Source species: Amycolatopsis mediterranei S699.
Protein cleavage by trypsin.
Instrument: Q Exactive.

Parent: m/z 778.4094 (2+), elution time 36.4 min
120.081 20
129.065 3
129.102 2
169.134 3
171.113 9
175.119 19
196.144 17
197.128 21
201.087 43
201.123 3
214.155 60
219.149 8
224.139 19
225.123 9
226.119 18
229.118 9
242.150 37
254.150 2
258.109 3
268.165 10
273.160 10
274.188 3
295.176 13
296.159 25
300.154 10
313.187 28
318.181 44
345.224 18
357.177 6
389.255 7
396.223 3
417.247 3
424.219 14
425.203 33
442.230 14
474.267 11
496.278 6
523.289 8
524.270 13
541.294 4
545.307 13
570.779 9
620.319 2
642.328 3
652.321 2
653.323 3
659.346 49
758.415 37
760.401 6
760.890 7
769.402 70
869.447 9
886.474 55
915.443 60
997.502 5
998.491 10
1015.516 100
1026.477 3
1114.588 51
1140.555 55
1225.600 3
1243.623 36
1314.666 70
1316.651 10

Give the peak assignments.
175.119 y(1) +R; 274.188 y(2) +V; 345.224 y(3) +A; 474.267 y(4) +E; 545.307 y(5) +A; 659.346 y(6) +N; 758.415 y(7) +V; 886.474 y(8) +Q; 1015.516 y(9) +E; 1114.588 y(10) +V; 1243.623 y(11) +E; 1314.666 y(12) +A; 242.150 b(2) +QL; 313.187 b(3) +A; 442.230 b(4) +E; 541.294 b(5) +V; 869.447 y(8)-NH3; 997.502 y(9)-H2O; 998.491 y(9)-NH3; 224.139 b(2)-H2O; 225.123 b(2)-NH3; 295.176 b(3)-H2O; 296.159 b(3)-NH3; 424.219 b(4)-H2O; 425.203 b(4)-NH3; 523.289 b(5)-H2O; 524.270 b(5)-NH3; 214.155 a(2); 769.402 parent-H2O²⁺; 201.087 int(AE); 201.123 int(EV-CO); 229.118 int(EV); 258.109 int(EQ); 300.154 int(AEV); 357.177 int(VEQ)

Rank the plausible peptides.
QLAEVEQVNAEAVR [secure, 99%]
Another precursor seems to contribute: VAFVPQPGPTSEEAK/2 at m/z 778.90, with 171.113 b(2); 318.181 b(3); 417.247 b(4); 915.443 y(9); 1140.555 y(11)